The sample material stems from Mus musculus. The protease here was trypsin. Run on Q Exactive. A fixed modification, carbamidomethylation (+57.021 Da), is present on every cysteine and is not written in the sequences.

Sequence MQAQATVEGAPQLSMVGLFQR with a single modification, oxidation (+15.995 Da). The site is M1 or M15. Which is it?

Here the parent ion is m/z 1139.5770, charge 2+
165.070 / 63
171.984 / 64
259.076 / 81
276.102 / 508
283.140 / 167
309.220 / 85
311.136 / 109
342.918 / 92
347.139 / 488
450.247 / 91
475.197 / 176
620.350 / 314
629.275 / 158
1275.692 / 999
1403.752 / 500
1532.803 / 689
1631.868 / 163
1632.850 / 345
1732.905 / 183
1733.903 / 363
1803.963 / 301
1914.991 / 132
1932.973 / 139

Ion evidence (b2+ at 276.102, y11+ at 1275.692 and y14+ at 1532.803) fits M1, not M15. Site: M1. Peptide: M(ox)QAQATVEGAPQLSMVGLFQR.

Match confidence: 0.99
Fragment assignments: y3+ +FQR = 450.247; y5+ +GL = 620.350; y11+ = 1275.692; y13+ +GA = 1403.752; y14+ +E = 1532.803; y15+ +V = 1631.868; y16+ +T = 1732.905; y17+ +A = 1803.963; b2+ +M(ox)Q = 276.102; b3+ +A = 347.139; b4+ +Q = 475.197; y18-NH3+ = 1914.991; b2-NH3+ = 259.076; b3-CH4SO+ = 283.140; b6-H2O+ = 629.275; y16+ isotope = 1733.903